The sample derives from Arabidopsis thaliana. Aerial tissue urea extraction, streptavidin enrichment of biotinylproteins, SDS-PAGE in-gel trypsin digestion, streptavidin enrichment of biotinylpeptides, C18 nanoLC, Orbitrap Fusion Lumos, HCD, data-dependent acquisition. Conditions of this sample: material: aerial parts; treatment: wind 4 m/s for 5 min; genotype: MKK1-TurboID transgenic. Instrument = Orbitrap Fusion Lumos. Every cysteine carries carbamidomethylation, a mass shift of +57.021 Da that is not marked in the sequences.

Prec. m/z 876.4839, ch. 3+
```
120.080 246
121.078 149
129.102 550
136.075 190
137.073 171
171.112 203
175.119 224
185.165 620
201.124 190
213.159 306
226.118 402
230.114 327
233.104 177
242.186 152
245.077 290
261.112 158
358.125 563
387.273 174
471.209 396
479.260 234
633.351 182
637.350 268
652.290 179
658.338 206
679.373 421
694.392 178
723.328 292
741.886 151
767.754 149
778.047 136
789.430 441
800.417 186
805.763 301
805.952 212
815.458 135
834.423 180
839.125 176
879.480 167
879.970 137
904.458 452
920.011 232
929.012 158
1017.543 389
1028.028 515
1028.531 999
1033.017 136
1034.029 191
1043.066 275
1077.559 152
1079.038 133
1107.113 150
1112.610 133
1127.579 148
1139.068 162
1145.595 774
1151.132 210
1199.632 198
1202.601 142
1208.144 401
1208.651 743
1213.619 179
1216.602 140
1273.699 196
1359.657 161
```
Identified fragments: {"y1": 175.119, "y3": 387.273, "y6": 789.430, "y7": 904.458, "y8": 1017.543, "y9": 1145.595, "y10": 1273.699, "y10++": 637.350, "y14++": 879.480, "y15++": 929.012, "y17++": 1043.066, "y18++": 1107.113, "y20++": 1208.144, "y20+++": 805.763, "b2": 213.159, "b6": 658.338, "b10": 1112.610, "b14++": 805.952, "b16++": 920.011, "y9-H2O": 1127.579, "y20-NH3++": 1199.632, "a2": 185.165, "y14++ iso1": 879.970, "y20++ iso1": 1208.651}
Potential peptides:
1. LVDSKDIVELELKQLDCEIVIR	firm, 99%
Chemical formula: C115H199N29O38S; Precursor error: +1.8 ppm; Intensity explained: 43%; Observed mass: 2626.430 Da; Stretches of unproven order: L1-V2, D3-S4, E9-L10, E11-L12, C17-I19, V20-I21